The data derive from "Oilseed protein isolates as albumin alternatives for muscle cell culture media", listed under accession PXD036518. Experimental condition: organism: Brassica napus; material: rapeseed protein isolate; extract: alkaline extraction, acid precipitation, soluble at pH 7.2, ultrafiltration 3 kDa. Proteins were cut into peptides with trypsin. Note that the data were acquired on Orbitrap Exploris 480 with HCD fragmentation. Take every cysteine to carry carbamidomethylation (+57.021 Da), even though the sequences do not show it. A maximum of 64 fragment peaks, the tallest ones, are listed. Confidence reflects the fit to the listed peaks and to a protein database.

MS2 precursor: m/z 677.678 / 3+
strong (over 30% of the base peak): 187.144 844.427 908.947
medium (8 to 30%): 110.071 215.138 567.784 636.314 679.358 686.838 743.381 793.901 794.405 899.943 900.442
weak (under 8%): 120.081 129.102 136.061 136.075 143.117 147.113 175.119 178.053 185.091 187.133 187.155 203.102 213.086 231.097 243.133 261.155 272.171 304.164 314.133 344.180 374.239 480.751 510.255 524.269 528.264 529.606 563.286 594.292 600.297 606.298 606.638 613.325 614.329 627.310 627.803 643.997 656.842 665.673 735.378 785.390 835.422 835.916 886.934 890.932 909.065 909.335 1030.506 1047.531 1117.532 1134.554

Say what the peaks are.
110.071 = Imm-H, 136.075 = Imm-Y, 175.119 = y(1), 185.091 = int(TT-H2O), 187.144 = a(2), 203.102 = int(TT), 213.086 = int(ET-H2O), 215.138 = b(2), 231.097 = int(ET), 243.133 = int(IE), 272.171 = y(2), 344.180 = b(3), 480.751 = y(9)²⁺, 524.269 = y(10)²⁺, 528.264 = b(5)-H2O, 563.286 = y(16)³⁺, 567.784 = y(11)²⁺, 606.298 = y(17)³⁺, 606.638 = y(17)³⁺ isotope, 627.310 = y(12)-H2O²⁺, 627.803 = y(12)-NH3²⁺, 636.314 = y(12)²⁺, 643.997 = y(18)³⁺, 686.838 = y(13)²⁺, 743.381 = y(14)²⁺, 785.390 = y(15)-NH3²⁺, 793.901 = y(15)²⁺, 794.405 = y(15)²⁺ isotope, 835.422 = y(16)-H2O²⁺, 835.916 = y(16)-NH3²⁺, 844.427 = y(16)²⁺, 899.943 = y(17)-H2O²⁺, 900.442 = y(17)-NH3²⁺, 908.947 = y(17)²⁺, 1030.506 = y(10)-NH3, 1047.531 = y(10), 1117.532 = y(11)-NH3, 1134.554 = y(11)

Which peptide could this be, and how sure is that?
TIETTLTHSSGPASYGRPR
Probability correct: 99%